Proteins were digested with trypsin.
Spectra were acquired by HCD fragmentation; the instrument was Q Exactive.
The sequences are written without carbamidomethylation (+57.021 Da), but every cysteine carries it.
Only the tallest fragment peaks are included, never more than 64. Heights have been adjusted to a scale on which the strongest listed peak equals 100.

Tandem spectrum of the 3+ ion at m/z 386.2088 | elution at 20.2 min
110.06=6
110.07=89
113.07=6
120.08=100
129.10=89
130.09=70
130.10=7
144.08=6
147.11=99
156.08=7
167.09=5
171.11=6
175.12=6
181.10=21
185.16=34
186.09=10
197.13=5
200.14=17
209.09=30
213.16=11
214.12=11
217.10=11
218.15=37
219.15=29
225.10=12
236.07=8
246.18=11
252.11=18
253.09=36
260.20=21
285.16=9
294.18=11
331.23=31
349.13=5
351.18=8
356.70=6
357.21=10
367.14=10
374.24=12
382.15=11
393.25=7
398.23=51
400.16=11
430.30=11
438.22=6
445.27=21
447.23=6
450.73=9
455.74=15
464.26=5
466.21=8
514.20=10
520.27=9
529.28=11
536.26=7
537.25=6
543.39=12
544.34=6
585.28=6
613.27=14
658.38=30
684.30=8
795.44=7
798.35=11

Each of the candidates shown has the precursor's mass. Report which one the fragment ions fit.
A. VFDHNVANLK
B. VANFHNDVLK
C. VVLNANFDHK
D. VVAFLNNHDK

Answer: A
b and y ions matched in the spectrum: 11 for A, 6 for B, 2 for C and 2 for D.

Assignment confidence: confident
Interpreted peaks:
110.07	immonium H
120.08	immonium F
129.10	y1-H2O
130.09	y1-NH3
147.11	y1
171.11	internal VA
186.09	internal AN
214.12	internal NV
219.15	a2
225.10	internal DH-CO
252.11	internal HN
253.09	internal DH
260.20	y2
285.16	internal NVA
351.18	internal HNV
357.21	y3-NH3
367.14	internal DHN
374.24	y3
398.23	y7++
400.16	internal FDH
445.27	y4
447.23	y8-NH3++
455.74	y8++
466.21	internal DHNV
514.20	internal FDHN
520.27	y9-H2O++
529.28	y9++
544.34	y5
585.28	a5
613.27	b5
658.38	y6
795.44	y7